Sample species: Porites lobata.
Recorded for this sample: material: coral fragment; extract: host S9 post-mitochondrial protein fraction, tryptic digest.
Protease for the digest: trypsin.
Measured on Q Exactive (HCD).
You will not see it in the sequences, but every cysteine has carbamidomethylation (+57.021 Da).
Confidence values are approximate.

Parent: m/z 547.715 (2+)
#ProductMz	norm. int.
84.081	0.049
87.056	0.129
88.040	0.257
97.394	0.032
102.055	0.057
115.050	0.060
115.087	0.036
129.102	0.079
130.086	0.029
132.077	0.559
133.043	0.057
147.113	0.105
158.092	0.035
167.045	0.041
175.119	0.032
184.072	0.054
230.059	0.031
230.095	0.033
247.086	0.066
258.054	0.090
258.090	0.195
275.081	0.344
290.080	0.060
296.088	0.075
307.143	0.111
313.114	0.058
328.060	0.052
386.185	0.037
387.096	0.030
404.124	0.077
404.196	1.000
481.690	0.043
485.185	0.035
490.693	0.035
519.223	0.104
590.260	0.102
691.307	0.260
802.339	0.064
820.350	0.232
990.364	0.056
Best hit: NCETADPCK
Certainty: 0.99
Modifications: only the fixed ones | Elemental formula: C41H67N13O18S2 | Intensity explained: 76% | Backbone bonds with an ion: 8 of 8 | Protein: Sushi, von Willebrand factor type A, EGF and pentraxin domain-containing protein 1 (PLOB_00031177, A0ABN8MTQ9) | Position in protein: 1928-1936 | Species: Porites lobata | Neutral mass: 1093.415 Da
Assigned peaks: {"imm. K-17": 84.081, "a1": 87.056, "imm. D": 88.040, "imm. E": 102.055, "y1-18": 129.102, "y1-17": 130.086, "imm. C(cam)": 133.043, "y1": 147.113, "int. PC-28": 230.095, "a2": 247.086, "b2-17": 258.054, "int. PC": 258.090, "b2": 275.081, "int. CE": 290.080, "y2": 307.143, "y3-18": 386.185, "b3-17": 387.096, "b3": 404.124, "y3": 404.196, "y8-18^2": 481.690, "y8^2": 490.693, "y4": 519.223, "y5": 590.260, "y6": 691.307, "y7-18": 802.339, "y7": 820.350}